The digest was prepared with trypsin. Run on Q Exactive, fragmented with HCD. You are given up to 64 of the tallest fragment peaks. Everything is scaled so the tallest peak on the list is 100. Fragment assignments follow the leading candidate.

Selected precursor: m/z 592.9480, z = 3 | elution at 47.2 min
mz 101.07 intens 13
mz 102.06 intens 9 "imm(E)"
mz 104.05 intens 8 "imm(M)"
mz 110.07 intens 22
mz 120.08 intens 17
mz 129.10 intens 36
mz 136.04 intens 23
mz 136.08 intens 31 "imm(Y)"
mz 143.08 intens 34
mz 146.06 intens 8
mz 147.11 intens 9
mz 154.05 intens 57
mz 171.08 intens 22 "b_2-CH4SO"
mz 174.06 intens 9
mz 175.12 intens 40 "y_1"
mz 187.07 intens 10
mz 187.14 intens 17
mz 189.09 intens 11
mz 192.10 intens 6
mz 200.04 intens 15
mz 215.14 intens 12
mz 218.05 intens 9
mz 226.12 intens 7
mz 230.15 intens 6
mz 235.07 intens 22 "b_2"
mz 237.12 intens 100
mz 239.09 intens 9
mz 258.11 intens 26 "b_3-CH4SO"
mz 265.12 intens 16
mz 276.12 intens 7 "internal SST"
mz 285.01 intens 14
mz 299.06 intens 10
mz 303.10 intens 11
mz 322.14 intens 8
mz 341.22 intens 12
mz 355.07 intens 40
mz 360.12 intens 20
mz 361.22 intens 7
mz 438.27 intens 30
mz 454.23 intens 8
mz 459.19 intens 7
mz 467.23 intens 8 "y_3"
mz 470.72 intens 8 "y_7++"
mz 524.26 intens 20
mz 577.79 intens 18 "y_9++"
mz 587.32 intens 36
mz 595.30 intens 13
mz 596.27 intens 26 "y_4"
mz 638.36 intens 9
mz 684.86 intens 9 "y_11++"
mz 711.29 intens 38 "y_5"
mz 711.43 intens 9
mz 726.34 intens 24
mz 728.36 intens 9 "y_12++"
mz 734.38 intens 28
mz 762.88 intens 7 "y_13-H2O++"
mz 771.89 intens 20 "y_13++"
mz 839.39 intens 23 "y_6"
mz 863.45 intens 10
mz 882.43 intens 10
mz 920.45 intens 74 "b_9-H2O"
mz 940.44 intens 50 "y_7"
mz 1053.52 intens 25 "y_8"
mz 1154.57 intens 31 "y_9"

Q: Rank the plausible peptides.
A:
1. SM(ox)SSTLTLTKDEYER (99%)

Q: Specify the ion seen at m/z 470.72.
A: m/z 470.72, ion y_7++, the last 7 residues (TKDEYER), charge 2+.

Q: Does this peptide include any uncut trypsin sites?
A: Missed cleavage count: 1; located after K10.